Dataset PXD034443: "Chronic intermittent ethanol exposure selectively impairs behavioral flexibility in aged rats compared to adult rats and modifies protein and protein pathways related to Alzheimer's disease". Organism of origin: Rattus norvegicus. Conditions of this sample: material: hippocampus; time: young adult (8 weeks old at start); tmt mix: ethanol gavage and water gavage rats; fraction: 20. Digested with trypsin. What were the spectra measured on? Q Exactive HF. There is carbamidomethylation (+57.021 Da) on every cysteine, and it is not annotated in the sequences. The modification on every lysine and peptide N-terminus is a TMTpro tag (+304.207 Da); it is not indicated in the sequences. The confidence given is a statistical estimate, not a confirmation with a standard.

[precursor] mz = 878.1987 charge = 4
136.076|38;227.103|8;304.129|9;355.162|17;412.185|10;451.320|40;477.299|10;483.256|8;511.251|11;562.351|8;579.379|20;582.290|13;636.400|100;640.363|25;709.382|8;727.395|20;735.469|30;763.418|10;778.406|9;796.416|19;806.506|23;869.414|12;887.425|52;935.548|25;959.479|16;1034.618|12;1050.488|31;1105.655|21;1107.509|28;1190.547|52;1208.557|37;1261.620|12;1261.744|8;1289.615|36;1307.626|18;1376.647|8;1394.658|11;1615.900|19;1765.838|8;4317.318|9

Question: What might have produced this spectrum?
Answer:
1. TAYSCYGTVSSLNGEPEQGVAVEAVGQK (prob. 99%)

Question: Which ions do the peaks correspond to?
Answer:
451.320: y1
579.379: y2
636.400: y3
735.469: y4
806.506: y5
935.548: y6
1034.618: y7
1105.655: y8
1261.744: y10
1615.900: y13
477.299: b2
640.363: b3
727.395: b4
887.425: b5
1050.488: b6
1107.509: b7
1208.557: b8
1307.626: b9
1394.658: b10
1765.838: b14
562.351: y2-NH3
709.382: b4-H2O
869.414: b5-H2O
1190.547: b8-H2O
1289.615: b9-H2O
1376.647: b10-H2O
227.103: internal EP
355.162: internal PEQ
412.185: internal PEQG
511.251: internal PEQGV
582.290: internal PEQGVA
136.076: imm(Y)

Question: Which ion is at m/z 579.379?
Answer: Peak m/z 579.379 -> y2: the last 2 residues (QK), charge 1+.

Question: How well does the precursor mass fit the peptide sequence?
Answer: +0.5 ppm, based on a calculated m/z of 878.1983.

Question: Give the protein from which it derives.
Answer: Nodal modulator 1 (Nomo1, D3ZSA9), residues 951 to 978.